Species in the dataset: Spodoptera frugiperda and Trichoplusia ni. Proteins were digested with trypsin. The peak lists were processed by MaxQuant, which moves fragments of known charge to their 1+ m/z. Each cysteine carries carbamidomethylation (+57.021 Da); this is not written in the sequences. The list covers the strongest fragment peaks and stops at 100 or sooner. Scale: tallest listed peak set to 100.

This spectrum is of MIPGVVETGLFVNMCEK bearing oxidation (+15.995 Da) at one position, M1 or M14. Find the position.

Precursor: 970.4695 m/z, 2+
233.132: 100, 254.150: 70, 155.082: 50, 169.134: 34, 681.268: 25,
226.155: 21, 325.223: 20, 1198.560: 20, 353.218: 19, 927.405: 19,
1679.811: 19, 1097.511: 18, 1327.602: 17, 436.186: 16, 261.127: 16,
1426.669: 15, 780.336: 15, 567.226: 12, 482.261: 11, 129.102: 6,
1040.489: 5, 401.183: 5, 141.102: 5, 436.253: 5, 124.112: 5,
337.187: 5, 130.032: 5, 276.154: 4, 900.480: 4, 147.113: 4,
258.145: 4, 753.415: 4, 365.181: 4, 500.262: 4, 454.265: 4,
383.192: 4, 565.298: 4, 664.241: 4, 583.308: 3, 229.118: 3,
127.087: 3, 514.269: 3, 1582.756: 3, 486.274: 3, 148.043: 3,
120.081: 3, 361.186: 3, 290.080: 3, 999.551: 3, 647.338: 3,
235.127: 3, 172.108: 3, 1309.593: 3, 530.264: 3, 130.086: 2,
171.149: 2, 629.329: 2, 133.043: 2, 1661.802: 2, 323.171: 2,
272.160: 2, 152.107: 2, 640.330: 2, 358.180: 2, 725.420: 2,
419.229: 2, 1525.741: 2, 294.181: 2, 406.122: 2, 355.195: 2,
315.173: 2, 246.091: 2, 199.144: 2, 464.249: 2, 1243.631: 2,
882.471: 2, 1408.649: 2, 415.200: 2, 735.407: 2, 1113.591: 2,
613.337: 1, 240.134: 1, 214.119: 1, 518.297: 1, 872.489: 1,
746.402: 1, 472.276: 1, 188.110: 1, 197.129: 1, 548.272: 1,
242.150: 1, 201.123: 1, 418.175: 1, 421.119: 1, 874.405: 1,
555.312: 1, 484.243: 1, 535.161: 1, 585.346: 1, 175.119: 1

Agreement with y5 at 681.268, y7 at 927.405 and y10 at 1198.560 is found for M1 but not for M14. Answer: M1 (M(+15.99)IPGVVETGLFVNMCEK).

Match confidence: 99%
What each peak is:
a2 233.132
int PGV 254.150
int PG 155.082
y5 681.268
y10 1198.560
int PGVV 353.218
y7 927.405
y15 1679.811
y9 1097.511
y11 1327.602
y3 436.186
b2 261.127
y12 1426.669
y6 780.336
y4 567.226
int PGVVE 482.261
y1-H2O 129.102
y8 1040.489
y2 276.154
y1 147.113
y2-H2O 258.145
y5-NH3 664.241
int PGVVET 583.308
int VE 229.118
int PG-CO 127.087
b5 514.269
y14 1582.756
a5 486.274
Imm-F 120.081
int FVN 361.186
int CE 290.080
y11-H2O 1309.593
y1-NH3 130.086
int VV-CO 171.149
Imm-C(cam) 133.043
y15-H2O 1661.802
int TGL 272.160
b3 358.180
int TGLF 419.229
y13 1525.741
b3-CH4SO 294.181
int NMC 406.122
int NM 246.091
int VV 199.144
y12-H2O 1408.649
b4 415.200
b6 613.337
int VN 214.119
b2-CH4SO 197.129
int VE-CO 201.123
y3-H2O 418.175
int MCE 421.119
int NMCE 535.161
a6 585.346